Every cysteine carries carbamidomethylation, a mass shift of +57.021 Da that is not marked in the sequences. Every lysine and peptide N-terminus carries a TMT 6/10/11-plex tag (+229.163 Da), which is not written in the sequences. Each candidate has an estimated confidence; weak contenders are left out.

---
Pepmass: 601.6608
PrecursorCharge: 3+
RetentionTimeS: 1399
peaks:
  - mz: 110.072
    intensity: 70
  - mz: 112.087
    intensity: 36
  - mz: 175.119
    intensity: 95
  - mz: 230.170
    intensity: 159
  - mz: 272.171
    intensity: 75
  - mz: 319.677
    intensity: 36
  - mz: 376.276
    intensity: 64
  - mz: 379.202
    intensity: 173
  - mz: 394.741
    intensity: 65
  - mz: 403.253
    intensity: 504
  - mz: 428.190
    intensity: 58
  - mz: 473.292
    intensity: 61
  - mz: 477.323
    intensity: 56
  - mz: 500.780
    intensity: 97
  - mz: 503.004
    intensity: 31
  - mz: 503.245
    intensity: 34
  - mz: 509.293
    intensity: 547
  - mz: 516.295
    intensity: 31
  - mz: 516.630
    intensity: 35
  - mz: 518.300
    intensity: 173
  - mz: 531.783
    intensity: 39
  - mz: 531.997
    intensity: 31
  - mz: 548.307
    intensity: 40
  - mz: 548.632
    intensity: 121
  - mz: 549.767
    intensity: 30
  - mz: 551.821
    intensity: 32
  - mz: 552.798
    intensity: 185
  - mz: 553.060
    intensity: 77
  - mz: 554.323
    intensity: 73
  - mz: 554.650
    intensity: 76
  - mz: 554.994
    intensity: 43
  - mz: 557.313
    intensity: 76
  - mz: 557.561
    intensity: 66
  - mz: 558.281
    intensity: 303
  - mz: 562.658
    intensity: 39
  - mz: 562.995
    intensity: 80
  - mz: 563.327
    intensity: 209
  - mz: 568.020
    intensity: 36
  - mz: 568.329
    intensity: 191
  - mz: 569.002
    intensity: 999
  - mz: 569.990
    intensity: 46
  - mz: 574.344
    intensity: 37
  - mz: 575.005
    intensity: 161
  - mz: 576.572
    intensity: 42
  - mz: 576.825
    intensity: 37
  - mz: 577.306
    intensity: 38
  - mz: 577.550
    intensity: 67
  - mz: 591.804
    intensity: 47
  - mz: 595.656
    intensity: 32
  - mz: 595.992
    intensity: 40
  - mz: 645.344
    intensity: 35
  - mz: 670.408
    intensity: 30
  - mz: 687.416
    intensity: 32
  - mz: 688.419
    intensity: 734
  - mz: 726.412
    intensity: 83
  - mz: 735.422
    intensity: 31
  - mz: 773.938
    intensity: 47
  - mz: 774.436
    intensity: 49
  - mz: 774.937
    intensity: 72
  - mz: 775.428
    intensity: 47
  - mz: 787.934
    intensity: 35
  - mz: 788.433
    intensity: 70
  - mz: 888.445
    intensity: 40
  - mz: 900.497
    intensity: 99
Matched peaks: 376.276 = y1, 477.323 = y2, 688.419 = y4, 900.497 = y6, 558.281 = b7++, 574.344 = y3-NH3, 670.408 = y4-H2O, 403.253 = b5-H3PO4++, 509.293 = b7-H3PO4++, 549.767 = b7-NH3++, 569.002 = parent-H3PO4+++, 595.656 = parent-H2O+++, 112.087 = immonium R-NH3, 230.170 = tag ion, 595.992 = parent-H2O+++ isotope
Possible sequences:
- RRPPS[Phospho]PDPNTK (strong, 90%)
Modified residues: phosphorylation on S5
Matched intensity: 52%
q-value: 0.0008
Protein match: Spectrin beta chain, non-erythrocytic 1 (Sptbn1, Q62261)
Residues: 2098-2108
Residues the ladder does not order: R1-S5, P6-D7, P8-N9

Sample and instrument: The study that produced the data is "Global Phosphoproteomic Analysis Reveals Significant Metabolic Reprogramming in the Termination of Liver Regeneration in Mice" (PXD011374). Sample from Mus musculus. The sample: material: liver; extract: phosphopeptides (IMAC enrichment). Proteolytic enzyme: trypsin. Run on Q Exactive Plus, fragmented with HCD.